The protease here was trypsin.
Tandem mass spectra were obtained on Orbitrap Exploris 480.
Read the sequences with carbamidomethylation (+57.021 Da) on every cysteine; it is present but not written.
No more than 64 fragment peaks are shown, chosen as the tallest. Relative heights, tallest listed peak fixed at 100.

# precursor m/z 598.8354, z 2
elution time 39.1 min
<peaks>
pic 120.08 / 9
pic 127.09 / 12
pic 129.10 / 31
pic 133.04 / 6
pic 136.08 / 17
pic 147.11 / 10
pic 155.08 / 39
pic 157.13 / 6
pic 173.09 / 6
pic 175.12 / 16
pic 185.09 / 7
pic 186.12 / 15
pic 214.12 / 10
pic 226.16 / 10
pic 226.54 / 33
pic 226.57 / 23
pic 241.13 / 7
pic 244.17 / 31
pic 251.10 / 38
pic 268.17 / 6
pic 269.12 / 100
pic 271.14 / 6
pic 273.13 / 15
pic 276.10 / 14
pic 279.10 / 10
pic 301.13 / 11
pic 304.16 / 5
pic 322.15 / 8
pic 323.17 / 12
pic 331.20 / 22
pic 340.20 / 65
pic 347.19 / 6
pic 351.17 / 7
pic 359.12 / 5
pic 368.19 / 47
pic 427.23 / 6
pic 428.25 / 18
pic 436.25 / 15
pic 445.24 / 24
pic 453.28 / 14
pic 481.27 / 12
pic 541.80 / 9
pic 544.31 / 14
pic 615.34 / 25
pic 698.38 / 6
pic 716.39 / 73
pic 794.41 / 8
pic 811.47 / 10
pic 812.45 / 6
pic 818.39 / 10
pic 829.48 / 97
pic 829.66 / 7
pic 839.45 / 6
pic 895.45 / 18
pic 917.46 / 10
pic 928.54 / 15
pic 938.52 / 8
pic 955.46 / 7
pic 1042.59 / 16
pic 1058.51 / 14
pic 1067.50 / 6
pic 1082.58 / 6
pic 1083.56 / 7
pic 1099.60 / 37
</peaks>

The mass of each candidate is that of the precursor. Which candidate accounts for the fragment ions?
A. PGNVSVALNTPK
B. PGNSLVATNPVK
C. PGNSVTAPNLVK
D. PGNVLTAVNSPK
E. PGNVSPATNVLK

The answer is PGNVLTAVNSPK, option D.

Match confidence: 99%
Peak identities:
a2: 127.09
y1-H2O: 129.10
y1: 147.11
b2: 155.08
int TA: 173.09
int SP: 185.09
int NV-CO: 186.12
int NV: 214.12
y2-H2O: 226.16
a3: 241.13
y2: 244.17
b3: 269.12
int GNV: 271.14
y3: 331.20
a4: 340.20
b4-NH3: 351.17
b4: 368.19
y4-H2O: 427.23
y4: 445.24
a5: 453.28
b5: 481.27
y11-NH3²⁺: 541.80
y5: 544.31
y6: 615.34
y7-H2O: 698.38
y7: 716.39
y8-H2O: 811.47
y8-NH3: 812.45
y8: 829.48
y9: 928.54
y10: 1042.59
y11-NH3: 1082.58
y11: 1099.60